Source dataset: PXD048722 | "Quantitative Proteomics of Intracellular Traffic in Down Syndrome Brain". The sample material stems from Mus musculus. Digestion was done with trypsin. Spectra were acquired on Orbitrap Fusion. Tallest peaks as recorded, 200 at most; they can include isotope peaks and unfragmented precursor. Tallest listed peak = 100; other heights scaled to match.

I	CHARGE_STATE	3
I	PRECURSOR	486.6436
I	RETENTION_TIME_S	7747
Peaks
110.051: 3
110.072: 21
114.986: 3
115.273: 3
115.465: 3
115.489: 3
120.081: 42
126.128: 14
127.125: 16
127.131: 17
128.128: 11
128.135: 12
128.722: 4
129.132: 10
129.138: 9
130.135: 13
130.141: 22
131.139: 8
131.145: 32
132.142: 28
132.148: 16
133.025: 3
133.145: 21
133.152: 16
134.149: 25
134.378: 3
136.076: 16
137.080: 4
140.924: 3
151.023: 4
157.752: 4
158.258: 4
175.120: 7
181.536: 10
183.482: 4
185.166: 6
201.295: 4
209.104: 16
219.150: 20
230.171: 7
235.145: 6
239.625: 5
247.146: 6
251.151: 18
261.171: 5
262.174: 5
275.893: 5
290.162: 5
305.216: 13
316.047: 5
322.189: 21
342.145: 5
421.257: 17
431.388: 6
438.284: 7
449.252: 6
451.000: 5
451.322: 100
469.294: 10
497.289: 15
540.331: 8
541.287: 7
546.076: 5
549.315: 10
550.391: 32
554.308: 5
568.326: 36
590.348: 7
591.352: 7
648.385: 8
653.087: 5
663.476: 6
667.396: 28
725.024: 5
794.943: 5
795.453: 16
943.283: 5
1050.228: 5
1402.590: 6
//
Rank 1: FVLHAVQLVK[+304.2071] [0.99]
Modifications: a TMTpro tag on K10
Formula: C64[13C]7H117N15[15N]2O15
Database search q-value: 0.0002
From protein: Tripeptidyl-peptidase 2 (Tpp2, Q64514)
Protein positions: 688-697
Observed mass: 1456.909 Da
Fragment matches: Imm-H (110.072), Imm-F (120.081), tag reporter (126.128), tag reporter (127.125), tag reporter (127.131), tag reporter (128.128), tag reporter (128.135), tag reporter (129.132), tag reporter (129.138), tag reporter (130.135), tag reporter (130.141), tag reporter (131.139), tag reporter (131.145), tag reporter (132.142), tag reporter (132.148), tag reporter (133.145), tag reporter (133.152), tag reporter (134.149), internal HA (209.104), a2 (219.150), b2 (247.146), internal LH (251.151), tag ion (305.216), internal LHA (322.189), internal VLHA (421.257), y1 (451.322), a4 (469.294), b4 (497.289), a5 (540.331), y2 (550.391), b5 (568.326), y3 (663.476), b6 (667.396), b7 (795.453)